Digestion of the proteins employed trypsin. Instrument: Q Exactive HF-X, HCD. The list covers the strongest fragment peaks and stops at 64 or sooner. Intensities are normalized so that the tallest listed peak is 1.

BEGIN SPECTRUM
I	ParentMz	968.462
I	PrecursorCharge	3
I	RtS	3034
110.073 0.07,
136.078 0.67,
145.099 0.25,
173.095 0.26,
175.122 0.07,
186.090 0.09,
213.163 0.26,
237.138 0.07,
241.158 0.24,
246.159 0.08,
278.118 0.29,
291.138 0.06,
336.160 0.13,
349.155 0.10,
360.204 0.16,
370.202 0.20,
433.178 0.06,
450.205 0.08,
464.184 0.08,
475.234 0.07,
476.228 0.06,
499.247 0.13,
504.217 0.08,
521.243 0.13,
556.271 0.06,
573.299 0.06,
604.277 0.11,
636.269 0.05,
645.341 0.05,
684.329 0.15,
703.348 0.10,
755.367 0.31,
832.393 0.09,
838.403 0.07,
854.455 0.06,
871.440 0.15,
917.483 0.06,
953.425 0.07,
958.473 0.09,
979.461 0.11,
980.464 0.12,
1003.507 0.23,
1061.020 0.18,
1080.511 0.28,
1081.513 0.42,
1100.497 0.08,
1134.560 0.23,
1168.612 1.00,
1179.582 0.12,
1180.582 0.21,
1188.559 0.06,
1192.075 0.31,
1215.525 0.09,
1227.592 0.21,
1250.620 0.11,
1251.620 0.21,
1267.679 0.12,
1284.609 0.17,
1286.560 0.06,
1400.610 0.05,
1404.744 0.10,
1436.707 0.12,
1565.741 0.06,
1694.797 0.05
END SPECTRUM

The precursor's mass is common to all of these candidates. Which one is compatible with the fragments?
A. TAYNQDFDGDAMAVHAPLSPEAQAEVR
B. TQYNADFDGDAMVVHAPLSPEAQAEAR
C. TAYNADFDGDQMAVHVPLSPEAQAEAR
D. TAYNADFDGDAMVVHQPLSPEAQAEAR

TAYNADFDGDQMAVHVPLSPEAQAEAR, choice C. For the b and y ions, the match counts are 9 for A, 6 for B, 20 for C and 18 for D.

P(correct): 99%
Ion assignments: 175.12 y1 | 246.16 y2 | 645.34 y6 | 871.44 y8 | 958.47 y9 | 1168.61 y11 | 1267.68 y12 | 1404.74 y13 | 917.48 y17²⁺ | 1003.51 y19²⁺ | 1061.02 y20²⁺ | 1134.56 y21²⁺ | 1192.08 y22²⁺ | 1227.59 y23²⁺ | 1284.61 y24²⁺ | 173.10 b2 | 336.16 b3 | 450.21 b4 | 521.24 b5 | 636.27 b6 | 433.18 b4-NH3 | 504.22 b5-NH3 | 145.10 a2 | 186.09 int NA | 237.14 int VH | 278.12 int YN | 349.16 int AYN | 464.18 int YNAD | 110.07 immonium H | 136.08 immonium Y